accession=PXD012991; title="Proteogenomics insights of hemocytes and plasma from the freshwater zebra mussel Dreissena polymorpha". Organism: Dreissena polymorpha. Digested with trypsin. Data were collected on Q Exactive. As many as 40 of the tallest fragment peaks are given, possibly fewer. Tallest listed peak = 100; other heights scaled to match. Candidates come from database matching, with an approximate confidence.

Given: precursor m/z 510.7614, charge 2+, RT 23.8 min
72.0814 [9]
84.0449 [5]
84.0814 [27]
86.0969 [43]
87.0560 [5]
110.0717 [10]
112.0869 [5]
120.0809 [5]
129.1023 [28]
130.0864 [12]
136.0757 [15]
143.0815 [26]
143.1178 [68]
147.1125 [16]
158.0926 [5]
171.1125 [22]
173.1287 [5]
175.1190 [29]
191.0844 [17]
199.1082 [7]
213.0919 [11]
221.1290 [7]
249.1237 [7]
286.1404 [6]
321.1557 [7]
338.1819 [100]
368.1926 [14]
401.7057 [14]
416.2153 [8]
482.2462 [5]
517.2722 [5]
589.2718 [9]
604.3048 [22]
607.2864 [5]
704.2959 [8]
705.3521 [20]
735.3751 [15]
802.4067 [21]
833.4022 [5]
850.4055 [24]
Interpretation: GLDYRPGDK, 0.99
Modified residues: none; Molecular formula: C44H69N13O15; Precursor error: +4.5 ppm; Bonds covered: 5 of 8; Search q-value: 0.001; From protein: Transglutaminase-like domain-containing protein (DPMN_165243, A0A9D4EVQ6); Protein's organism: Dreissena polymorpha; Measured neutral mass: 1019.508 Da
Fragment annotation:
72.0814 [9] unassigned
84.0449 [5] unassigned
84.0814 [27] Imm-K-NH3
86.0969 [43] Imm-L/I
87.0560 [5] unassigned
110.0717 [10] unassigned
112.0869 [5] Imm-R-NH3
120.0809 [5] unassigned
129.1023 [28] y(1)-H2O
130.0864 [12] y(1)-NH3
136.0757 [15] Imm-Y
143.0815 [26] unassigned
143.1178 [68] a(2)
147.1125 [16] y(1)
158.0926 [5] unassigned
171.1125 [22] b(2)
173.1287 [5] unassigned
175.1190 [29] unassigned
191.0844 [17] unassigned
199.1082 [7] unassigned
213.0919 [11] unassigned
221.1290 [7] unassigned
249.1237 [7] unassigned
286.1404 [6] b(3)
321.1557 [7] unassigned
338.1819 [100] unassigned
368.1926 [14] y(6)++
401.7057 [14] unassigned
416.2153 [8] y(4)
482.2462 [5] y(8)++
517.2722 [5] unassigned
589.2718 [9] unassigned
604.3048 [22] unassigned
607.2864 [5] unassigned
704.2959 [8] unassigned
705.3521 [20] unassigned
735.3751 [15] y(6)
802.4067 [21] unassigned
833.4022 [5] unassigned
850.4055 [24] y(7)